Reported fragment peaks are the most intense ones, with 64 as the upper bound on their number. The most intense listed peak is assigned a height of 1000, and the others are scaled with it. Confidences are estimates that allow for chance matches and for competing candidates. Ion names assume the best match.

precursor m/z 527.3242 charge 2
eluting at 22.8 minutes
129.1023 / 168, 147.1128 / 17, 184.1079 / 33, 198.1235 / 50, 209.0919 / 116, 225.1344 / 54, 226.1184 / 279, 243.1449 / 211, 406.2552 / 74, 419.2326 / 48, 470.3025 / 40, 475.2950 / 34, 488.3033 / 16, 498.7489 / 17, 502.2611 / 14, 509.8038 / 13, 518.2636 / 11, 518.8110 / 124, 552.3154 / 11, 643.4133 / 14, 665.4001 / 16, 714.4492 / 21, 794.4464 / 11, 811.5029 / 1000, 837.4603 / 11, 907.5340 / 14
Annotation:
147.1128 y1 +K
643.4133 y6
714.4492 y7 +A
811.5029 y8 +P
406.2552 y8²⁺
470.3025 y9²⁺ +K
243.1449 b2 +NK
794.4464 b8
907.5340 b9 +L
129.1023 y1-H2O
225.1344 b2-H2O
226.1184 b2-NH3
518.8110 parent-NH3²⁺
552.3154 internal PAALQA
Proposed sequence: NKPAALQALK
Confidence: very strong
Elemental formula: C47H84N14O13
Theoretical neutral mass: 1052.6342 Da
Mass error: -0.4 ppm
Bond coverage: 6 of 9
Precursor neutral mass: 1052.634 Da
Stretches of unproven order: A5-A8

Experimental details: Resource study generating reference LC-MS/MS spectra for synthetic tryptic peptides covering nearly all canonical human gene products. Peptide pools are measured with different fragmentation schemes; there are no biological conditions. Sample details: run type: standard. The experiment used HCD for fragmentation. Source: synthetic peptides.